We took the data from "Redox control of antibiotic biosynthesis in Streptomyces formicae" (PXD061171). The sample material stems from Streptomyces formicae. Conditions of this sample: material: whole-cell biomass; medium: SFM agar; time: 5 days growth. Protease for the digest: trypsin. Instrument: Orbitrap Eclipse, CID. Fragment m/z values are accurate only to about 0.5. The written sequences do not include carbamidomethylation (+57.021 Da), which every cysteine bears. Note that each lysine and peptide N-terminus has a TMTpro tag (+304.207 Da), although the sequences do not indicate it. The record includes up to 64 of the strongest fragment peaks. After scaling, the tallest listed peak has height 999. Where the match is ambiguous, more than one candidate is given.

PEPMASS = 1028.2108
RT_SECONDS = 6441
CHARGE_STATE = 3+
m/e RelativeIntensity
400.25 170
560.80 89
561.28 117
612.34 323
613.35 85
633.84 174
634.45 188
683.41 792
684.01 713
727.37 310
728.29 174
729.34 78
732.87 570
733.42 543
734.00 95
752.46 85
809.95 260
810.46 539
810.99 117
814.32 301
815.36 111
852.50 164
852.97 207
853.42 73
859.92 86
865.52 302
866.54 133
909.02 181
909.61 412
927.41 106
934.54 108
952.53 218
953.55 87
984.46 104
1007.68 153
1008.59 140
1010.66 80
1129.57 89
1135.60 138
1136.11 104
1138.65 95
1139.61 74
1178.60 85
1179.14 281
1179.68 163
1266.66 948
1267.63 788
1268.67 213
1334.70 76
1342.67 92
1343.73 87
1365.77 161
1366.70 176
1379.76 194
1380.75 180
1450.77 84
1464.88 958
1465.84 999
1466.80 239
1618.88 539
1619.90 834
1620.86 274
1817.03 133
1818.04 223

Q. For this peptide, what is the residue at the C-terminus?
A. Arginine, R.

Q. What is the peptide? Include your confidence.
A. DQFGLSWQVVPAALPELLSDPDPQR, high, 99%

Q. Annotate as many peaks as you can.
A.
- y3, 400.25
- y5, 612.34
- y6, 727.37
- y7, 814.32
- y8, 927.41
- y12, 1379.76
- y13, 1450.77
- y15, 1618.88
- y15 2+, 809.95
- y16 2+, 859.92
- b4, 752.46
- b5, 865.52
- b6, 952.53
- b7, 1138.65
- b9, 1365.77
- b9 2+, 683.41
- b10, 1464.88
- b10 2+, 732.87
- b13 2+, 852.50
- b18 2+, 1135.60
- b19 2+, 1179.14
- b22 2+, 1342.67
- b6-H2O, 934.54
- y11 2+ or b8 2+, 633.84
- y17 2+ or b14 2+, 909.02
- y11 or b8, 1266.66
- y17 or b14, 1817.03
- y5 isotope, 613.35
- y6 isotope, 728.29
- y7 isotope, 815.36
- b5 isotope, 866.54
- b6 isotope, 953.55
- b7 isotope, 1139.61
- y12 isotope, 1380.75
- b10 isotope, 1465.84

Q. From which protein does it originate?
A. 3-demethylubiquinone-9 3-methyltransferase (KY5_0286, A0A291Q1D8), residues 107 to 131.

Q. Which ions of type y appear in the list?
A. y3, y5, y6, y7, y8, y12, y13, y15 and y16.

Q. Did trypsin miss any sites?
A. No.

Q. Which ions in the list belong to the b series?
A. b4, b5, b6, b7, b9, b10, b13, b18, b19 and b22.